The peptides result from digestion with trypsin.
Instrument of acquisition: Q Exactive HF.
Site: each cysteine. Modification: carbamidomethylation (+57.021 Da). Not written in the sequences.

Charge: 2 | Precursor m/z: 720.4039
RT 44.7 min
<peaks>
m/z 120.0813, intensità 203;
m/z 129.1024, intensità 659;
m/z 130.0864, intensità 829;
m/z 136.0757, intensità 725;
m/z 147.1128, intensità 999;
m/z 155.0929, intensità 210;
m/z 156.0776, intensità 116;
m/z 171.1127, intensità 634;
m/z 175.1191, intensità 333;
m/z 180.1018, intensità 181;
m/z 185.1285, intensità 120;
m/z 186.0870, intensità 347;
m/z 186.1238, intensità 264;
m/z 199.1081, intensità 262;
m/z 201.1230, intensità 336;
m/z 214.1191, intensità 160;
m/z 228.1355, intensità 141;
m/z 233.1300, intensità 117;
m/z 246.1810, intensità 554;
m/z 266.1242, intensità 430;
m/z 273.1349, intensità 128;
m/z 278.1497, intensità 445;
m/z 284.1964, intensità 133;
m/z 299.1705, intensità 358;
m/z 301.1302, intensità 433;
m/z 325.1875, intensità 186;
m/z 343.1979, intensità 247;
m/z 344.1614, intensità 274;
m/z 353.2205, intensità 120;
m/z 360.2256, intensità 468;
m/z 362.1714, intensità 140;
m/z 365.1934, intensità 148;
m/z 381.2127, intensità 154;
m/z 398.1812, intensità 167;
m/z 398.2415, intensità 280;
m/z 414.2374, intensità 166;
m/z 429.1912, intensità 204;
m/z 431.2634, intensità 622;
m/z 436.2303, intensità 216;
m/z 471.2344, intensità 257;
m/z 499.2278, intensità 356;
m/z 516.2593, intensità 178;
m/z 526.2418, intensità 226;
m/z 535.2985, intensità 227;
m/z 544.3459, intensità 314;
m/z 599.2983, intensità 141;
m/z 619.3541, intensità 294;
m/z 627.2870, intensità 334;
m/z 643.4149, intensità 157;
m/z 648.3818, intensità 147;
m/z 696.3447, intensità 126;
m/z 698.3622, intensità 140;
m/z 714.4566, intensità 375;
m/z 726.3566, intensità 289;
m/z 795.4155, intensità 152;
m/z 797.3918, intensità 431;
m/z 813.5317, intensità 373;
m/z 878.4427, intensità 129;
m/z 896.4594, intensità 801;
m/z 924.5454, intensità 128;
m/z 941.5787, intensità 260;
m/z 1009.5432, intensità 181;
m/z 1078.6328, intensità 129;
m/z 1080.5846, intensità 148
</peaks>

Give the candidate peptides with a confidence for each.
  TPYHQVAVIANVK [99%]

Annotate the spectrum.
147.11: y1
130.09: y1-NH3
896.46: b8
136.08: immonium Y
129.10: y1-H2O
171.11: a2
431.26: y4
246.18: y2
360.23: y3
301.13: YH internal
797.39: b7
266.12: HQ internal
714.46: y7
813.53: y8
299.17: QVA internal
499.23: b4
186.09: AN internal
627.29: b5
544.35: y5
726.36: b6
398.24: QVAV internal
344.16: b3-H2O
186.12: NV-CO internal
199.11: b2
941.58: y9
471.23: a4
343.20: y3-NH3
526.24: PYHQ internal
436.23: HQVA internal
429.19: YHQ internal
1009.54: b9
398.18: PYH internal
414.24: y4-NH3
214.12: NV internal
643.41: y6
1080.58: b10
365.19: HQV internal
599.30: a5
228.14: QV internal
698.36: a6
362.17: b3
284.20: AVI internal
1078.63: y10
878.44: b8-H2O
273.13: YH-CO internal
924.55: y9-NH3
696.34: PYHQVA internal
185.13: IA internal

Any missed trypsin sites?
No, none.

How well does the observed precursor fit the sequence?
The expected m/z is 720.4039, making the error 0.0 ppm.

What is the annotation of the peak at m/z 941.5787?
The peak at m/z 941.5787 comes from y9, that is, the last 9 residues (QVAVIANVK), charge 1+.